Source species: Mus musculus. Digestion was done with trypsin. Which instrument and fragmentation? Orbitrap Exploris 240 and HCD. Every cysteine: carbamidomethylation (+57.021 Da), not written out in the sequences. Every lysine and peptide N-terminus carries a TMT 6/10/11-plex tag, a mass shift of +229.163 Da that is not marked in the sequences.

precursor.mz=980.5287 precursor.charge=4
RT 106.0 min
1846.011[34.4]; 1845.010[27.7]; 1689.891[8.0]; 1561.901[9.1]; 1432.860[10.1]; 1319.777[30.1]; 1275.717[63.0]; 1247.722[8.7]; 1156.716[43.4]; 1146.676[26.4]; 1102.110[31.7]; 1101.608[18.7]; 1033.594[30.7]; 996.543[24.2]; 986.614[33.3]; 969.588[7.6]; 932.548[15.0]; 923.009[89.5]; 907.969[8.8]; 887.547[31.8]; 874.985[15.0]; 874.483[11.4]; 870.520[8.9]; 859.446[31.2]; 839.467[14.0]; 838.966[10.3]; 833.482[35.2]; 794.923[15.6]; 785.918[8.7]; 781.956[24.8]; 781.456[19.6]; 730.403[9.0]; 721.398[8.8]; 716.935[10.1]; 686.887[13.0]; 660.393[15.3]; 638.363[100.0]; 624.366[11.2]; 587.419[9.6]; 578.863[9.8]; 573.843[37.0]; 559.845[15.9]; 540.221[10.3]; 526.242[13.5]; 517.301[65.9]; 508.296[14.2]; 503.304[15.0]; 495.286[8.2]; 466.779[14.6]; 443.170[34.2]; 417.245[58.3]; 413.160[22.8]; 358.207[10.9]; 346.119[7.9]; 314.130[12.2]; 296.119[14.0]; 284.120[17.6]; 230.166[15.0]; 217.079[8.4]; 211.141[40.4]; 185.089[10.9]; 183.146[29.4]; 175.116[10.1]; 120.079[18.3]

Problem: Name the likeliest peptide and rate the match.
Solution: KMDVTIEPSEEPLFPADELYGIVGANLKR
Confidence: 99%

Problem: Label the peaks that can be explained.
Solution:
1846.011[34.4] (y15 iso1); 1845.010[27.7] (y15); 1689.891[8.0] (?); 1561.901[9.1] (y12); 1432.860[10.1] (y11); 1319.777[30.1] (y10); 1275.717[63.0] (b7); 1247.722[8.7] (a7); 1156.716[43.4] (y9); 1146.676[26.4] (b6); 1102.110[31.7] (y18(2+) iso1); 1101.608[18.7] (y18(2+)); 1033.594[30.7] (b5); 996.543[24.2] (y16(2+)); 986.614[33.3] (y7); 969.588[7.6] (y7-NH3); 932.548[15.0] (b4); 923.009[89.5] (y15(2+)); 907.969[8.8] (b12(2+)); 887.547[31.8] (y6); 874.985[15.0] (y14(2+) iso1); 874.483[11.4] (y14(2+)); 870.520[8.9] (y6-NH3); 859.446[31.2] (b11(2+)); 839.467[14.0] (y13(2+) iso1); 838.966[10.3] (y13(2+)); 833.482[35.2] (b3); 794.923[15.6] (b10(2+)); 785.918[8.7] (b10-H2O(2+)); 781.956[24.8] (y12(2+) iso1); 781.456[19.6] (y12(2+)); 730.403[9.0] (b9(2+)); 721.398[8.8] (b9-H2O(2+)); 716.935[10.1] (y11(2+)); 686.887[13.0] (b8(2+)); 660.393[15.3] (y10(2+)); 638.363[100.0] (b7(2+)); 624.366[11.2] (?); 587.419[9.6] (b1); 578.863[9.8] (y9(2+)); 573.843[37.0] (b6(2+)); 559.845[15.9] (?); 540.221[10.3] (internal-PSEEP); 526.242[13.5] (internal-PADEL); 517.301[65.9] (b5(2+)); 508.296[14.2] (b5-H2O(2+)); 503.304[15.0] (?); 495.286[8.2] (?); 466.779[14.6] (b4(2+)); 443.170[34.2] (internal-EPSE); 417.245[58.3] (b3(2+)); 413.160[22.8] (internal-PADE); 358.207[10.9] (internal-PLF); 346.119[7.9] (internal-SEE); 314.130[12.2] (internal-EPS); 296.119[14.0] (internal-EPS-H2O); 284.120[17.6] (internal-PAD); 230.166[15.0] (intact tag); 217.079[8.4] (internal-SE); 211.141[40.4] (internal-PL); 185.089[10.9] (internal-PS); 183.146[29.4] (internal-PL-CO); 175.116[10.1] (y1); 120.079[18.3] (imm. F)

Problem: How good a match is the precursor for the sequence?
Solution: That is an error of -14.4 ppm, since the calculated m/z is 980.5428.

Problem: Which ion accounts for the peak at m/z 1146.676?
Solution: Ion b6 is the peak at m/z 1146.676: the first 6 residues (KMDVTI), charge 1+.

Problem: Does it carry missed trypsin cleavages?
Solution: The chain stayed uncut after K1 and K28, which makes 2.

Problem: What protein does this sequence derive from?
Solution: Methylcrotonoyl-CoA carboxylase beta chain, mitochondrial (Mccc2, Q3ULD5), residues 299 to 327.